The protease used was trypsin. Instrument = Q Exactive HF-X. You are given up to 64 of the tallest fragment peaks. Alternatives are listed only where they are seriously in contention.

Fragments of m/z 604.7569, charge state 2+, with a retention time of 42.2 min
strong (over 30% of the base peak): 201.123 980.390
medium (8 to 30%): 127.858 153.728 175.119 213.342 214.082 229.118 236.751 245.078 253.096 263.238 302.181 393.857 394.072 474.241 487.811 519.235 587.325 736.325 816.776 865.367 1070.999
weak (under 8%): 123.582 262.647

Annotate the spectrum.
[(175.119, "y1 +R"), (474.241, "y4 +QNG"), (587.325, "y5 +L"), (736.325, "y6 +C[+45.9877]"), (865.367, "y7 +E"), (980.390, "y8 +D"), (229.118, "b2 +DI"), (201.123, "a2"), (245.078, "DE internal"), (394.072, "DEC[+45.9877] internal")]

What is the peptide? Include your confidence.
  DIDEC[+45.9877]LQNGR [99%]

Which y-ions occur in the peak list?
y1, y4, y5, y6, y7 and y8.

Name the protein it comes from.
Fibrillin-1 (Fbn1, Q61554), residues 532 to 541.

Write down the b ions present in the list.
b2.

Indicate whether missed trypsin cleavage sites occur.
No.